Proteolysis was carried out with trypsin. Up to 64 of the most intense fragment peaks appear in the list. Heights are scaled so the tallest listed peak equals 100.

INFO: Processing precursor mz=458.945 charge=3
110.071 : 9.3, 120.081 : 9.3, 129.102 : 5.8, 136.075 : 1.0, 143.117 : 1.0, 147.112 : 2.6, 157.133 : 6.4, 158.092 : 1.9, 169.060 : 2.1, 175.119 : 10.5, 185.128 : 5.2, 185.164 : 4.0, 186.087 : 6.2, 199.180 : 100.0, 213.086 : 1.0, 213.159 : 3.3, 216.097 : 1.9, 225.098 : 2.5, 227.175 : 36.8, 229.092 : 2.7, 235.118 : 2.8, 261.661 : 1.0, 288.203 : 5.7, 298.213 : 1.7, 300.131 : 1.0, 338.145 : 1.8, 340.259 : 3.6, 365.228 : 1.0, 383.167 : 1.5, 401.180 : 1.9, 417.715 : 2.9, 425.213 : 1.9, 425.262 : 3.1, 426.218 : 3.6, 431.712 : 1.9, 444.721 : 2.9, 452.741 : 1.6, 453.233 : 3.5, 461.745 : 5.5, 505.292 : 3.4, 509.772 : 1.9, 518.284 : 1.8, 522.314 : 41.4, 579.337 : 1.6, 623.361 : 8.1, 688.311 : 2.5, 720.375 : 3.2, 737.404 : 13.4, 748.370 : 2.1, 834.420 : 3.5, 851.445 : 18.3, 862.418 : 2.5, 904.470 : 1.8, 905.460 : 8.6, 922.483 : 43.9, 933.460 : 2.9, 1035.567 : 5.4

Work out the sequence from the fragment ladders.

The precursor's neutral mass is 1373.813 Da, given m/z 458.945 and charge 3+.

y ladder as read from the C-terminus, with water plus a proton (19.018) as the base:
y1 175.119: +156.101 = R
y2 288.203: +113.084 = L/I
y3 425.262: +137.059 = H
y4 522.314: +97.052 = P
y5 623.361: +101.047 = T
y6 737.404: +114.043 = N
y7 851.445: +114.041 = N
y8 922.483: +71.038 = A
y9 1035.567: +113.084 = L/I
Final y -> MH+: 339.25 = unidentified residues

b series (read from the N-terminus; start 1.007, a proton):
b2 227.175: +226.168 = perhaps L/I + L/I
b3 340.259: +113.084 = L/I

So far the sequence reads [gap 226.168]LLANNTPHLR, with masses in place of the unread parts. Mass does not tell L from I, so L stands for either.

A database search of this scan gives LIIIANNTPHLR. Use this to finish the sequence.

Gap 226.168 -> LI (226.168)
The whole peptide comes to 1373.814 Da, against 1373.813 measured.

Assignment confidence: confident
Peak labels: imm(H) = 110.071, internal-IA-CO = 157.133, y1-NH3 = 158.092, y1 = 175.119, internal-IA = 185.128, internal-AN = 186.087, a2 = 199.180, internal-NT = 216.097, b2 = 227.175, internal-NN = 229.092, internal-PH = 235.118, y4++ = 261.661, y2 = 288.203, internal-IIA = 298.213, internal-ANN = 300.131, b3 = 340.259, internal-ANNT = 401.180, y7-NH3++ = 417.715, y3 = 425.262, y8-H2O++ = 452.741, y8-NH3++ = 453.233, y8++ = 461.745, y4-NH3 = 505.292, y9-NH3++ = 509.772, y9++ = 518.284, y4 = 522.314, y5 = 623.361, y6-NH3 = 720.375, y6 = 737.404, y7-NH3 = 834.420, y7 = 851.445, y8-H2O = 904.470, y8-NH3 = 905.460, y8 = 922.483, y9 = 1035.567